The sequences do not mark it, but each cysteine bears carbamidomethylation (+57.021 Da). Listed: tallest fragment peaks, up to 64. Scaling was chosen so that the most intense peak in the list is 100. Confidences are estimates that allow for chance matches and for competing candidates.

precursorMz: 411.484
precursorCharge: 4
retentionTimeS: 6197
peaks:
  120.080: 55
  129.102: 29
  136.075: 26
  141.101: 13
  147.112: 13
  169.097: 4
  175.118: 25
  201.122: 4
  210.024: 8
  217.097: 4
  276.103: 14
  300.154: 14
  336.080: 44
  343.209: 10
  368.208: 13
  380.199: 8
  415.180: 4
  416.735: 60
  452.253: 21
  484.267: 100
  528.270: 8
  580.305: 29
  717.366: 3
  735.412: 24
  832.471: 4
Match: IADLDLVAPPHKPEK
Estimated confidence: good
Modifications: none
Theoretical neutral mass: 1641.9090 Da
Protein: Type I restriction-modification system, S subunit (hsdS, Q88DS7)
Location: 123-137
Species: Pseudomonas putida
Observed mass: 1641.907 Da
What each peak is: 147.112 (y_1) | 735.412 (y_6) | 368.208 (y_6(2+)) | 832.471 (y_7) | 416.735 (y_7(2+)) | 452.253 (y_8(2+)) | 300.154 (b_3) | 528.270 (b_5) | 129.102 (y_1-H2O) | 484.267 (y_4-NH3) | 141.101 (internal AP-CO) | 169.097 (internal AP) | 415.180 (internal ADLD)

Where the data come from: The origin of the sample is Pseudomonas putida KT2440. The sample: strain: PaW85 (KT2440 isogenic); material: whole cells; genotype: wild type; medium: M9 glucose + casamino acids; time: mid-log phase. The proteins underwent trypsin digestion. For these measurements the instrument was LTQ Orbitrap XL.